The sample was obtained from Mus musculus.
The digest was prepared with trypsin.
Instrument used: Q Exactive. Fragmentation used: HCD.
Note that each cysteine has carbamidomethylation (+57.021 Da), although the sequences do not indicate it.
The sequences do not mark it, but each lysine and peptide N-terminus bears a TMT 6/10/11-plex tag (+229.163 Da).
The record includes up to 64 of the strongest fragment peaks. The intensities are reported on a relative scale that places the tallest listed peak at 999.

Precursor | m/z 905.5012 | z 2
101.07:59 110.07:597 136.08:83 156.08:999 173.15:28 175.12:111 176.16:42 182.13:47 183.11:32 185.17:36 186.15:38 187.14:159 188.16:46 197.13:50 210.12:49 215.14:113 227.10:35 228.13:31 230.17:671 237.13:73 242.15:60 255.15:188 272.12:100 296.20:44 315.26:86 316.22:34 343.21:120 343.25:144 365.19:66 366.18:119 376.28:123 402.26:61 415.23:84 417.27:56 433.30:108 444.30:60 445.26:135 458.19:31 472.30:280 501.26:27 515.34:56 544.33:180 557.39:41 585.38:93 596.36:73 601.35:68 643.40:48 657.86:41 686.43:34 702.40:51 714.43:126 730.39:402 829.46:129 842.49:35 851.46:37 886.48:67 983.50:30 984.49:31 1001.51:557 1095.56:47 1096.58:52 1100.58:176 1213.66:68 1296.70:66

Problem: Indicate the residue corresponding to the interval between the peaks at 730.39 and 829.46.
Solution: The interval measures 99.07 and matches valine (V), residue mass 99.07.

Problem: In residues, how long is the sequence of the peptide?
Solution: Residue count: 15.

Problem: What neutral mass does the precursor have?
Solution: 1808.988 Da, obtained as 2 × (m/z − 1.00728).

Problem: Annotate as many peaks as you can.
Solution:
| m/z | ion |
|---|---|
| 156.08 | y1 +H |
| 255.15 | y2 +V |
| 445.26 | b2 +NT |
| 544.33 | b3 +V |
| 601.35 | b4 +G |
| 730.39 | b5 +E |
| 829.46 | b6 +V |
| 886.48 | b7 +G |
| 1001.51 | b8 +D |
| 1100.58 | b9 +V |
| 1213.66 | b10 +I |
| 237.13 | y2-H2O |
| 365.19 | y3-H2O |
| 366.18 | y3-NH3 |
| 983.50 | b8-H2O |
| 984.49 | b8-NH3 |
| 1296.70 | b11-H2O |
| 316.22 | a1 |
| 417.27 | a2 |
| 702.40 | a5 |
| 187.14 | int. IT-CO |
| 197.13 | int. IT-H2O |
| 215.14 | int. IT |
| 228.13 | int. QV |
| 242.15 | int. IQ |
| 272.12 | int. VGD |
| 101.07 | Q immonium |
| 110.07 | H immonium |
| 230.17 | tag ion |

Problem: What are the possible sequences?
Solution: {"NTVGEVGDVITIQVH": "high, 99%"}